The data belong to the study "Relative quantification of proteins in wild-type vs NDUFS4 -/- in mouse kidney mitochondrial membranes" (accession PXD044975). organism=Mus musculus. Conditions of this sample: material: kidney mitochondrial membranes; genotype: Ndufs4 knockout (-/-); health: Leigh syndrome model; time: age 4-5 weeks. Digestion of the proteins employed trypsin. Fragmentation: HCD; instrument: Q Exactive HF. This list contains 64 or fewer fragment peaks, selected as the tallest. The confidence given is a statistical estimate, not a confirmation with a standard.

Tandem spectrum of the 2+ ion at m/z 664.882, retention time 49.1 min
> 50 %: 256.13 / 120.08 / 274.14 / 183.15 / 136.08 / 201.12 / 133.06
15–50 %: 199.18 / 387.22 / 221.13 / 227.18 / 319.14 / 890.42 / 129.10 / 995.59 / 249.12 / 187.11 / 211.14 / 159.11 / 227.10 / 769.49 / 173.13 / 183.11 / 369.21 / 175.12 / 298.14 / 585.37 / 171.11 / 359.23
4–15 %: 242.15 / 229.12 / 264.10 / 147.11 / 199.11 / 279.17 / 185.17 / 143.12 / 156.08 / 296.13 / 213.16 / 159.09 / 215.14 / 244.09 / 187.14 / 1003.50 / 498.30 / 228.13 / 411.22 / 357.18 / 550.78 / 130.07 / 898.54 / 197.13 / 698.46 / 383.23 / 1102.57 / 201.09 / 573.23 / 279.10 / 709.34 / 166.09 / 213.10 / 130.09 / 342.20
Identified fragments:
| m/z | ion |
|---|---|
| 585.37 | y_5 |
| 698.46 | y_6 +I |
| 769.49 | y_7 +A |
| 898.54 | y_8 +E |
| 995.59 | y_9 +P |
| 498.30 | y_9 2+ |
| 187.11 | b_2 +SV |
| 159.11 | a_2 |
| 120.08 | imm. F |
First choice: SVFPEAIIIRPS
Match probability: 85%
Modifications: none
Explained intensity: 17%
Backbone bonds with an ion: 6 of 11
Protein: NADH dehydrogenase [ubiquinone] 1 alpha subcomplex subunit 9, mitochondrial (Ndufa9, Q9DC69)
Position in protein: 193-204
Taxon: Mus musculus
Measured neutral mass: 1327.749 Da
Stretches of unproven order: S1-V2, I8-S12